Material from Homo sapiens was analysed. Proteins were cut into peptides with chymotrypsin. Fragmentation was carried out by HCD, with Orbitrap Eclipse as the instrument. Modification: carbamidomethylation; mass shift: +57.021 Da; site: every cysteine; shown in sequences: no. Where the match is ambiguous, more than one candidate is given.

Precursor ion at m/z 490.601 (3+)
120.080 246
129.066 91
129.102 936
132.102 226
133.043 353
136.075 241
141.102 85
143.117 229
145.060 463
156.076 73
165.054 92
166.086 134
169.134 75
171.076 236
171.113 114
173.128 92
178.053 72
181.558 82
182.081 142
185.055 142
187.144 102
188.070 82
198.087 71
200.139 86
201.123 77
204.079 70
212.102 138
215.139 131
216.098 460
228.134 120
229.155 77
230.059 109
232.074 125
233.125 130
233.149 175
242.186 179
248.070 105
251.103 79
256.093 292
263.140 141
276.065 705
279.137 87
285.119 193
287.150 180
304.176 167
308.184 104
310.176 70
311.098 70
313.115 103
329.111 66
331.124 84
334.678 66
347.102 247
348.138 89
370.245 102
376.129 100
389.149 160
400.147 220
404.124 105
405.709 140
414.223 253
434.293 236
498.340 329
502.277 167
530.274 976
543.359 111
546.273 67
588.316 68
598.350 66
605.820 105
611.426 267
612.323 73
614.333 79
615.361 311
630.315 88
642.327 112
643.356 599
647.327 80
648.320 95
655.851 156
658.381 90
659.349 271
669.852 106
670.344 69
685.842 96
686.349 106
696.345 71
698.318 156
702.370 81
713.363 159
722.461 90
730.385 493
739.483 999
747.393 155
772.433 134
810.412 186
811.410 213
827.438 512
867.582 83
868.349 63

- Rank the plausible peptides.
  {"FRPELPAERNQL": "secure"}

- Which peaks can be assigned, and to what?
  imm. F (120.080), y1 (132.102), b2-NH3 (287.150), b2 (304.176), y7-NH3²⁺ (405.709), y7²⁺ (414.223), a4 (502.277), b4 (530.274), b10²⁺ (605.820), a5 (615.361), y5-NH3 (642.327), b5 (643.356), y5 (659.349), b11²⁺ (669.852), internal-PAERNQ (696.345), y6-NH3 (713.363), y6 (730.385), y7-NH3 (810.412), y7 (827.438)

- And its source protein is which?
  Amine oxidase [flavin-containing] A (MAOA, P21397), residues 283 to 294.

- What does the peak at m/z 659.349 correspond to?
  Peak m/z 659.349 -> y5: the last 5 residues (ERNQL), charge 1+.